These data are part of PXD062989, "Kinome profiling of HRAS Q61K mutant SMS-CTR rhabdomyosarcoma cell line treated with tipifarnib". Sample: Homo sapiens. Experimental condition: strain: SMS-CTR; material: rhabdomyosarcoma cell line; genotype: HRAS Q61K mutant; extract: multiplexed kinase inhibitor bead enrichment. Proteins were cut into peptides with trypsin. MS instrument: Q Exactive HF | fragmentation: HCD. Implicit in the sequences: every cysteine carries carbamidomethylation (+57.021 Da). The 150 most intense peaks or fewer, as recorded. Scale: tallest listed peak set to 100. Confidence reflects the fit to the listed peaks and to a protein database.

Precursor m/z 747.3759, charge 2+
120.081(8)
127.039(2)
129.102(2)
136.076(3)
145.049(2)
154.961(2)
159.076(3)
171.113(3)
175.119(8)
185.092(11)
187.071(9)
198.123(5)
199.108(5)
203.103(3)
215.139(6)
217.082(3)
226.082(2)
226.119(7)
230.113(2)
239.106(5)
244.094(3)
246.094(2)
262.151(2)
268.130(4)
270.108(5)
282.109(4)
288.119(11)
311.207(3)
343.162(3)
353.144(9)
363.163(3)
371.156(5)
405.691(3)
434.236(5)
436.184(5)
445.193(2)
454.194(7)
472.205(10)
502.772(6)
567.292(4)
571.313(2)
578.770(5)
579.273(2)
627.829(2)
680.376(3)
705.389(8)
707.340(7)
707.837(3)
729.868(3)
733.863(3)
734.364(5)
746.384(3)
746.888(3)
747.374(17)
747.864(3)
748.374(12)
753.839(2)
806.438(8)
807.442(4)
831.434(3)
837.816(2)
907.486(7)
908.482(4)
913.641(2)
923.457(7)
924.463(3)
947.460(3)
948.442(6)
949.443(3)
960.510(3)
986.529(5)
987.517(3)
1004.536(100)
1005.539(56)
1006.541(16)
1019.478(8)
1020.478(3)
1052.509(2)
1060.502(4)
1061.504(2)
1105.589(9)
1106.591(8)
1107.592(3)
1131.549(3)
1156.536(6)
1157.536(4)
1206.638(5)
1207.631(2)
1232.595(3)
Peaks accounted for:
| m/z | ion |
|---|---|
| 1004.54 | y10 |
| 1005.54 | y10 M+1 |
| 747.37 | p²⁺ |
| 1006.54 | y10 M+2 |
| 185.09 | internal-TT-H2O |
| 288.12 | b3 |
| 472.21 | b5-H2O |
| 187.07 | b2 |
| 1105.59 | y11 |
| 806.44 | y8 |
| 175.12 | y1 |
| 705.39 | y7 |
| 1106.59 | y11 M+1 |
| 907.49 | y9 |
| 502.77 | y10²⁺ |
| 215.14 | internal-IT |
| 270.11 | b3-H2O |
| 986.53 | y10-H2O |
| 434.24 | y4 |
| 371.16 | b4-H2O |
| 199.11 | internal-TP |
| 1206.64 | y12 |
| 908.48 | y9 M+1 |
| 807.44 | y8 M+1 |
| 171.11 | internal-TP-CO |
| 987.52 | y10-NH3 |
| 203.10 | internal-TT |
| 1107.59 | y11 M+2 |
| 1232.60 | b13 |
| 217.08 | internal-DT |
| 159.08 | a2 |
| 1207.63 | y12 M+1 |
| 571.31 | internal-PTTSAI |
| 262.15 | y2 |
Interpretation: ADTTTPTTSAITASR
Confidence: 99%
PTMs: none; Elemental formula: C60H104N18O26; Calculated mass: 1492.7369 Da; Precursor error: +0.2 ppm; Backbone bonds with an ion: 10 of 14; Taxon: Homo sapiens; Precursor neutral mass: 1492.737 Da